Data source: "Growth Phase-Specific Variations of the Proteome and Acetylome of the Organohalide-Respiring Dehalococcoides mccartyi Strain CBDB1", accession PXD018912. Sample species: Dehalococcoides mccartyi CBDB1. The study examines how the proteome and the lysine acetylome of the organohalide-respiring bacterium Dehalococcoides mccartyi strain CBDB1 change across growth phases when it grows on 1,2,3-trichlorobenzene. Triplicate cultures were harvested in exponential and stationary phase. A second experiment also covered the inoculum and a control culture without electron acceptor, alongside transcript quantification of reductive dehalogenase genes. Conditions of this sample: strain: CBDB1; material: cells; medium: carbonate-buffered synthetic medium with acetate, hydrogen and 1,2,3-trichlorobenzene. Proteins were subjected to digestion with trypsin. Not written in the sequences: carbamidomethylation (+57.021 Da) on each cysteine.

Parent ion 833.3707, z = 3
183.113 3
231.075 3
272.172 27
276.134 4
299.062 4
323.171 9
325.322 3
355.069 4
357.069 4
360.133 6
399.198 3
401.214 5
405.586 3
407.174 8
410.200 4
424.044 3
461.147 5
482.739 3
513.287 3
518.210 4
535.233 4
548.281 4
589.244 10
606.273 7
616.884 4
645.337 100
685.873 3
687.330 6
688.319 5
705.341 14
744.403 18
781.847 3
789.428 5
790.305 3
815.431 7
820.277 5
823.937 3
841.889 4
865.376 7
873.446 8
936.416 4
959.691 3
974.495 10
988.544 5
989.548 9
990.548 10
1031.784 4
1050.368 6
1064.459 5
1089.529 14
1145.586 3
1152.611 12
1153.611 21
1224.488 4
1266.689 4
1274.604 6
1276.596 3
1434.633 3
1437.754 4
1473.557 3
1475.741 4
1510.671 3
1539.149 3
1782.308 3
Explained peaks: 272.172 (y2) | 276.134 (internal-FQ) | 323.171 (y5²⁺) | 360.133 (internal-CAQ) | 401.214 (y3) | 407.174 (b3) | 461.147 (internal-CGQD) | 518.210 (b4-NH3) | 535.233 (b4) | 548.281 (y4) | 589.244 (b5-NH3) | 606.273 (b5) | 645.337 (y5) | 687.330 (b6-H2O) | 688.319 (b6-NH3) | 705.341 (b6) | 744.403 (y6) | 781.847 (y13²⁺) | 865.376 (b7) | 873.446 (y7) | 936.416 (b8) | 974.495 (y8) | 1064.459 (b9) | 1089.529 (y9) | 1224.488 (b10) | 1274.604 (y11) | 1434.633 (y12)
Plausible peptides: {"QMFQAVCAQCGQDTEVPFEPR": "confident"}
Formula: C105H160N30O35S3
Calculated mass: 2497.0825 Da
Mass error: +3.1 ppm
Intensity explained: 63%
Backbone bonds with an ion: 16 of 20
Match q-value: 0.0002
From protein: Zinc-binding protein (cbdbB26, A0A916KMY3)
Position in protein: 68-88
Observed mass: 2497.090 Da